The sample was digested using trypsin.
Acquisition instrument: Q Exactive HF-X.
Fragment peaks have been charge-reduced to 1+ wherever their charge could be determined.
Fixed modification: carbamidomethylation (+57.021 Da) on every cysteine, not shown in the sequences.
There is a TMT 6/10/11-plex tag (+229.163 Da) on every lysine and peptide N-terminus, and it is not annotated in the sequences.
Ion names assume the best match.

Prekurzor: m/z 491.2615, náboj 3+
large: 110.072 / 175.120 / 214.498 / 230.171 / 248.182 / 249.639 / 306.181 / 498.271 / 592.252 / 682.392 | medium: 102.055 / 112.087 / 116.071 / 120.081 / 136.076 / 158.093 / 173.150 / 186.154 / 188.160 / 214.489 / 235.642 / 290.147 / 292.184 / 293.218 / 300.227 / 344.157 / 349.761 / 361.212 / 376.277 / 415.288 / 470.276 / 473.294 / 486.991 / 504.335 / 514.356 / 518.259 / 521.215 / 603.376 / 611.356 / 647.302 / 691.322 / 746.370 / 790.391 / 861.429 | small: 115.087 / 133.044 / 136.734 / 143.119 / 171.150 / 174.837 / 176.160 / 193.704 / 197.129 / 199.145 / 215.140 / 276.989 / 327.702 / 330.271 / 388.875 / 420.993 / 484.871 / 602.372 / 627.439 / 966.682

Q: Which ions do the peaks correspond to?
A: y1 +R = 175.120 | y4 +CGE = 521.215 | y5 +A = 592.252 | y6 +V = 691.322 | y7 +V = 790.391 | y8 +A = 861.429 | b1 +M = 361.212 | b2 +H = 498.271 | b2++ = 249.639 | b3 +L = 611.356 | b3++ = 306.181 | b4 +A = 682.392 | y1-NH3 = 158.093 | y3-NH3 = 344.157 | a2 = 470.276 | internal VV-CO = 171.150 | internal VV = 199.145 | imm(E) = 102.055 | imm(H) = 110.072 | imm(R-NH3) = 112.087 | imm(C(cam)) = 133.044 | whole tag = 230.171

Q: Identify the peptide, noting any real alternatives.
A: MHLAVVACGER (very strong, 99%)

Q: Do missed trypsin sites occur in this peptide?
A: There are none.

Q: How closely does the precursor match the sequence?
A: The expected m/z is 491.2619, making the error -0.8 ppm.

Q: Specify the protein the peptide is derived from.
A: Glucoside xylosyltransferase 1 (GXYLT1, Q4G148), residues 116 to 126.